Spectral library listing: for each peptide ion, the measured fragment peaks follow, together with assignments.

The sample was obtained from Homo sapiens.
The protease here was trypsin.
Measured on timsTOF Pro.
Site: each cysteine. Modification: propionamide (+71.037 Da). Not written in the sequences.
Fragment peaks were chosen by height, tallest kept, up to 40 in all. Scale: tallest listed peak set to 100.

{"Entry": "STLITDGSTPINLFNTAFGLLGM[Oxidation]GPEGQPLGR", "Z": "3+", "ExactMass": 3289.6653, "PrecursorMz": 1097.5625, "masses": [232.141, 385.209, 387.262, 415.259, 442.279, 455.742, 469.207, 480.281, 529.258, 557.767, 558.268, 614.312, 627.360, 631.331, 671.361, 673.264, 757.372, 772.904, 775.386, 838.431, 840.408, 853.456, 858.422, 864.943, 876.428, 910.475, 975.998, 1032.537, 1057.514, 1086.564, 1104.063, 1114.528, 1208.128, 1227.614, 1258.643, 1302.665, 1313.701, 1397.727, 1408.223, 1439.213], "heights": [9, 8, 9, 24, 100, 8, 6, 6, 6, 7, 11, 11, 15, 12, 8, 14, 8, 11, 26, 10, 14, 17, 50, 7, 26, 55, 10, 11, 13, 10, 8, 60, 24, 15, 8, 8, 9, 7, 6, 14], "label": ["y2", "", "a4", "b4", "y4", "y9 2+", "", "", "y10 2+", "y11 2+", "", "y12 2+", "y6", "b6", "", "", "b8-H2O", "y15 2+", "b8", "", "", "y8", "b9-H2O", "", "b9", "y9", "", "", "y10", "b11", "", "y11", "y23 2+", "y12", "y24 2+", "", "b13", "y14", "", ""]}
How sure: high, 99%

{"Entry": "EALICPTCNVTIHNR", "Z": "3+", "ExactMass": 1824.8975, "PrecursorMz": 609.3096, "masses": [201.088, 289.161, 296.164, 314.174, 355.143, 373.160, 375.136, 409.245, 426.221, 427.257, 466.249, 487.198, 514.260, 514.762, 515.251, 539.309, 558.276, 563.267, 564.783, 580.296, 586.269, 604.809, 605.300, 613.311, 628.332, 640.355, 691.818, 692.326, 700.334, 700.834, 727.398, 739.420, 766.372, 806.383, 853.466, 937.447, 938.431, 1027.509, 1128.552, 1225.605], "heights": [8, 6, 7, 14, 8, 11, 10, 14, 48, 6, 19, 13, 7, 8, 8, 26, 6, 8, 15, 13, 13, 13, 7, 100, 10, 76, 18, 22, 54, 58, 11, 28, 10, 6, 29, 9, 7, 32, 17, 32], "label": ["b2", "y2", "b3-H2O", "b3", "", "", "", "b4-H2O", "y3", "b4", "", "internal PTCN", "y8 2+", "y8 2+ 13C", "", "y4", "", "", "y9 2+", "", "internal PTCNV", "", "", "y10 2+", "", "y5", "y11-NH3 2+", "y11-NH3 2+ 13C", "y11 2+", "y11 2+ 13C", "", "y6", "", "", "y7", "", "", "y8", "y9", "y10"]}
How sure: high, 99%

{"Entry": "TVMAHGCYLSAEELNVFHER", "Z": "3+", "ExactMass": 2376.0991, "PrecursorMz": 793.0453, "masses": [201.125, 286.143, 329.181, 357.178, 441.219, 470.263, 489.305, 524.242, 540.257, 556.323, 560.279, 565.306, 588.290, 622.808, 624.236, 687.364, 687.880, 689.326, 690.315, 743.329, 760.360, 771.330, 787.464, 801.401, 805.385, 873.448, 874.437, 914.485, 922.404, 933.473, 934.390, 945.959, 954.464, 1011.003, 1043.523, 1047.478, 1075.036, 1111.636, 1129.595, 1172.561], "heights": [14, 42, 14, 69, 24, 21, 17, 13, 13, 16, 17, 17, 57, 16, 13, 67, 17, 47, 17, 26, 100, 18, 35, 78, 19, 52, 30, 43, 20, 24, 32, 15, 26, 39, 27, 24, 48, 45, 13, 22], "label": ["b2", "", "", "", "y3", "", "", "b9 2+", "b5", "", "", "", "y4", "", "", "y5", "", "", "", "a7", "", "b7", "", "y6", "", "", "", "y7", "", "", "b8", "", "", "", "y8", "b9", "", "", "", "y9"]}
How sure: high, 99%